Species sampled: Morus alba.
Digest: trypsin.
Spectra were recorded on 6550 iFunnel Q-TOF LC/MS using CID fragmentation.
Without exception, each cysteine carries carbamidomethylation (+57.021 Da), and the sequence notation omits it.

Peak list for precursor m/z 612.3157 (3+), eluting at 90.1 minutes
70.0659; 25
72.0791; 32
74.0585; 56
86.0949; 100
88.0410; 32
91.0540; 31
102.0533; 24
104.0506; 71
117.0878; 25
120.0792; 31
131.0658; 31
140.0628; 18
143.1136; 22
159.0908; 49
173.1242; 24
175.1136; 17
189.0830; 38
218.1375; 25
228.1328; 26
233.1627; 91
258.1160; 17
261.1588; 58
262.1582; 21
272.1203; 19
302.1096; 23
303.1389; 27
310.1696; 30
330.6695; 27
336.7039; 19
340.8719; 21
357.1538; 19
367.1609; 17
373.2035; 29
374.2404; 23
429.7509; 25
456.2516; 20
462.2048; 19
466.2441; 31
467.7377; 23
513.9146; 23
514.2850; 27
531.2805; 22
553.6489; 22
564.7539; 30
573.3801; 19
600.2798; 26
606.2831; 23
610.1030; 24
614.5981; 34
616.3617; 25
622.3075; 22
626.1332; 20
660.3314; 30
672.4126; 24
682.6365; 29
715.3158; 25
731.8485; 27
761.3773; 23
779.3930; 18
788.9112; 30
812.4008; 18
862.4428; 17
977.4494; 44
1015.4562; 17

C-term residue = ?
Arginine [R].

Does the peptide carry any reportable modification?
No, nothing to report.

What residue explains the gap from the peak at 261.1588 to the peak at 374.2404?
Delta = 113.0816; match: leucine or isoleucine (L/I) (residue mass 113.0841).

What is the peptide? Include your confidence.
LFIGGIAWDTTEENLR [99%]

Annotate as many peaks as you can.
imm(T)	74.0585
imm(L/I)	86.0949
imm(E)	102.0533
imm(F)	120.0792
imm(W)	159.0908
internal IGG	228.1328
a2	233.1627
b2	261.1588
y5++	330.6695
b3	374.2404
y4	531.2805
y5	660.3314
b7	672.4126
y6	761.3773
y14-NH3++	779.3930
y8	977.4494